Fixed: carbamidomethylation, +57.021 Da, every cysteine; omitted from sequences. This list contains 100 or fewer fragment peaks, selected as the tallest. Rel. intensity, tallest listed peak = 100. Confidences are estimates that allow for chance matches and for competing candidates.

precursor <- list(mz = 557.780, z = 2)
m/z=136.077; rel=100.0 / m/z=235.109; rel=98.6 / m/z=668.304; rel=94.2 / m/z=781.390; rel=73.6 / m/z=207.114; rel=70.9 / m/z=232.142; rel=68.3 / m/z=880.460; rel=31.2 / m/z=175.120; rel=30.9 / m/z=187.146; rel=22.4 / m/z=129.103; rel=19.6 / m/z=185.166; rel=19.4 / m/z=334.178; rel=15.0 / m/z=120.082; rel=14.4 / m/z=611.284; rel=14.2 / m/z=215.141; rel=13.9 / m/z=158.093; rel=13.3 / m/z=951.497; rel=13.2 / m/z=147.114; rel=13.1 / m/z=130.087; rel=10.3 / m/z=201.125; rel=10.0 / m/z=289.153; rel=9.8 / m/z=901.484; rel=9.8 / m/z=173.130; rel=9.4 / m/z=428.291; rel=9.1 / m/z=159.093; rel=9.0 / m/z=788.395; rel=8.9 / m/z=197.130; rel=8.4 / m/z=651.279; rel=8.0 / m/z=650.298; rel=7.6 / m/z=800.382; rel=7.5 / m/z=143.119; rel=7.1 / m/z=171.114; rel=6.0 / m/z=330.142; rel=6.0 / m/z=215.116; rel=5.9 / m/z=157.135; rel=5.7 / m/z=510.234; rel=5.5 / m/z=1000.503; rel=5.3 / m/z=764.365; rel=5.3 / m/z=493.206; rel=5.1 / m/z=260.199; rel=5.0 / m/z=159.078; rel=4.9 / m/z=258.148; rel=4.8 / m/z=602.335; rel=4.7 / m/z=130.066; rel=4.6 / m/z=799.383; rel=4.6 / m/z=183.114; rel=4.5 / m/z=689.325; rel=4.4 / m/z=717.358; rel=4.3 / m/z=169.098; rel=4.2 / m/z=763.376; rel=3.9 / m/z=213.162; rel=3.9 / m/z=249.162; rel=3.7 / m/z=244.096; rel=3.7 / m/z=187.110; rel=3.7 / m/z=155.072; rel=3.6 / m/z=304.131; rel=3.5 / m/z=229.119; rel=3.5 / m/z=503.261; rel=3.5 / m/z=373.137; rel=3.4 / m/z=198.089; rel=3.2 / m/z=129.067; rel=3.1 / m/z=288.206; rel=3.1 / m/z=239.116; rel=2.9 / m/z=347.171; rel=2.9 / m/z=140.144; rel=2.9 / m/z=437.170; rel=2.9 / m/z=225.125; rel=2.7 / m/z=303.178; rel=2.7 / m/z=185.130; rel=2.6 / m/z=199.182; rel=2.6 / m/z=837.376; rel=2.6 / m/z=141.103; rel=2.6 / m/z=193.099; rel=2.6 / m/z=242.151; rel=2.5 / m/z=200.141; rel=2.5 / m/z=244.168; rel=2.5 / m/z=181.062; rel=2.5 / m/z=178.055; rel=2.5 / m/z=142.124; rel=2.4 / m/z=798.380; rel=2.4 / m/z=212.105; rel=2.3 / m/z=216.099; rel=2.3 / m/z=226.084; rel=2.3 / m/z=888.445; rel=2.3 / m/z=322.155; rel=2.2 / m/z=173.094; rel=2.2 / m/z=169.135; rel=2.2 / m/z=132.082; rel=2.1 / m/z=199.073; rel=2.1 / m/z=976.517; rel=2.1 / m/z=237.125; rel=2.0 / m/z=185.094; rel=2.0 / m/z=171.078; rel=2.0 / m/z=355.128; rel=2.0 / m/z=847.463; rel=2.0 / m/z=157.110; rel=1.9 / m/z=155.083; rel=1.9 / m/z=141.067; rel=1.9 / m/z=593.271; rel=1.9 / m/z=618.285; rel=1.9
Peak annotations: y1 +R (175.120); y2 +G (232.142); y3 +D (347.171); y4 +Y (510.234); y5 +T (611.284); y6 +G (668.304); y7 +I (781.390); y8 +V (880.460); y9 +A (951.497); b2 +YA (235.109); b3 +V (334.178); y1-H2O (157.110); y1-NH3 (158.093); y2-NH3 (215.116); y3-NH3 (330.142); y4-NH3 (493.206); y5-H2O (593.271); y6-H2O (650.298); y6-NH3 (651.279); y7-H2O (763.376); y7-NH3 (764.365); a2 (207.114); internal-GT-H2O (141.067); internal-AV-CO (143.119); internal-GT (159.078); internal-AV (171.114); internal-VI-CO (185.166); internal-VI (213.162); internal-GTYD (437.170); Y immonium (136.077)
Ranking:
#1 YAVIGTYDGR (confidence 99%)
Mods: none | Molecular formula: C50H75N13O16 | Calculated monoisotopic mass: 1113.5455 Da | Taxon: Homo sapiens | Measured neutral mass: 1113.545 Da

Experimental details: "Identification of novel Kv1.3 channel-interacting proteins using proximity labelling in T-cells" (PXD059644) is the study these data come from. The sample was taken from Homo sapiens. Experimental condition: strain: Jurkat clone E6-1; material: cells; medium: RPMI-1640 with 10% FBS. Proteins were digested with trypsin. Mass spectrometer used: Q Exactive. The peak lists were processed by MaxQuant, which moves fragments of known charge to their 1+ m/z.